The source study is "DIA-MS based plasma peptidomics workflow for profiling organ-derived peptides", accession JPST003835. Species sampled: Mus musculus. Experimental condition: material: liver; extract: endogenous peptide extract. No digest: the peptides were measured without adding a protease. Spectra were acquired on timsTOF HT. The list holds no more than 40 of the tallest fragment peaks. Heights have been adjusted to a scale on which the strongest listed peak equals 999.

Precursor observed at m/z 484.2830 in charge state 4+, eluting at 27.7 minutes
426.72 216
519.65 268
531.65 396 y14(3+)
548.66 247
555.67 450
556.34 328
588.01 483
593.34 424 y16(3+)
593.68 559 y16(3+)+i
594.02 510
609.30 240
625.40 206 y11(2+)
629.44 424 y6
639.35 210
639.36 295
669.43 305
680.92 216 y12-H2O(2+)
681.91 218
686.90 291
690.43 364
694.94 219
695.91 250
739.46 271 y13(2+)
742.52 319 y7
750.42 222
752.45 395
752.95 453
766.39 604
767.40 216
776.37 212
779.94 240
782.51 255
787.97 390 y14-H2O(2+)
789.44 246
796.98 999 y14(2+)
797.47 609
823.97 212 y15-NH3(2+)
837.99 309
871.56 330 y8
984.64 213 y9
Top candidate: GVNADVEKHLELGKKLLA 90%
Formula: C86H148N24O26
Calculated mass: 1933.0997 Da
Share of listed intensity explained: 36%
Residues the ladder does not order: G1-V2, N3-A4, V6-E7, K8-H9, G13-A18